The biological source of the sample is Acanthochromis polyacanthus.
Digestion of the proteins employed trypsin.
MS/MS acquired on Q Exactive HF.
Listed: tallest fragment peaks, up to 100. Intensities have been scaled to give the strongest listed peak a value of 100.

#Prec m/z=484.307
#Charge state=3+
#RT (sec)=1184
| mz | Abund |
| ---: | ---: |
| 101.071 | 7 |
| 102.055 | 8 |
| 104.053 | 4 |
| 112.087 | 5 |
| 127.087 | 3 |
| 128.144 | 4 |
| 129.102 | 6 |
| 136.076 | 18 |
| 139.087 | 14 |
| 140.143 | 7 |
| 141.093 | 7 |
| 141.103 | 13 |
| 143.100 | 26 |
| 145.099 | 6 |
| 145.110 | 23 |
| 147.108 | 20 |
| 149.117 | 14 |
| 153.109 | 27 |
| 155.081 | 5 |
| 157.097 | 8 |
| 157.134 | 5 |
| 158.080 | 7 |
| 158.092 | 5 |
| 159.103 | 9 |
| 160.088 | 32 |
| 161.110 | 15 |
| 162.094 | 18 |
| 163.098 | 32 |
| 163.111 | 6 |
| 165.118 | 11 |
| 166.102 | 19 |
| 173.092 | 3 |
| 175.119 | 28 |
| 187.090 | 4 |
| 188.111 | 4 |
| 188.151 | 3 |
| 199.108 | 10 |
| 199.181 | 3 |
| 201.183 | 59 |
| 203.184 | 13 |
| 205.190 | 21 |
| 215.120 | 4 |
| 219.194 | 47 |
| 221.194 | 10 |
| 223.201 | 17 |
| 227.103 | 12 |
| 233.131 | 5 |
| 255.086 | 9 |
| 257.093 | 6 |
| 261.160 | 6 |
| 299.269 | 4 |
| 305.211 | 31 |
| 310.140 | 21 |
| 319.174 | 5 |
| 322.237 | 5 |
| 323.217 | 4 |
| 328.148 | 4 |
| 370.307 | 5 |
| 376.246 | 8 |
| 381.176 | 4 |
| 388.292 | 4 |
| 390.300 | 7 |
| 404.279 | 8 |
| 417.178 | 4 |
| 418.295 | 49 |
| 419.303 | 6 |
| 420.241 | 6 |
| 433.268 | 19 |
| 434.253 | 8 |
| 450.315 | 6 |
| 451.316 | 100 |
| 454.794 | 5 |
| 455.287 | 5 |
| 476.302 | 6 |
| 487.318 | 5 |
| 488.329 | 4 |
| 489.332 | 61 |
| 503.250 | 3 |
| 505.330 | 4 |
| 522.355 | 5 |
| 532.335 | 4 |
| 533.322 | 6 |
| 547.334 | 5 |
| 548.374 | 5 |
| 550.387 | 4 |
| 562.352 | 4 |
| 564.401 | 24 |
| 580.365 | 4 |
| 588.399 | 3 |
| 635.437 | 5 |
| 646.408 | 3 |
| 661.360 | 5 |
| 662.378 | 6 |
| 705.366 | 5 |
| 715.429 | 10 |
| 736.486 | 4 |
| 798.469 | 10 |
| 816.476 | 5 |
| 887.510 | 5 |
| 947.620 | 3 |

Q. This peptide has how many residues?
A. 8 residues long.

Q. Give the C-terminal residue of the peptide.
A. K, lysine.

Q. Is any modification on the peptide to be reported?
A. Yes, modified as follows: an iTRAQ 8-plex tag on the N-terminus and an iTRAQ 8-plex tag on K8.

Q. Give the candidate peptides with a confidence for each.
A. (+304.21)-IAPETAIK(+304.21) (prob. 0.95)

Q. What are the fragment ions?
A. y1 at 451.316, y2 at 564.401, y3 at 635.437, y4 at 736.486, y5++ at 433.268, b1 at 418.295, b2 at 489.332, b4 at 715.429, b5 at 816.476, b6 at 887.510, b5-H2O at 798.469, a1 at 390.300, internal PET-H2O at 310.140, internal PET at 328.148, immonium E at 102.055, cleaved tag at 305.211

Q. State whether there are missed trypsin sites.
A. None were missed.

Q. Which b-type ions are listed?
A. b1, b2, b4, b5 and b6.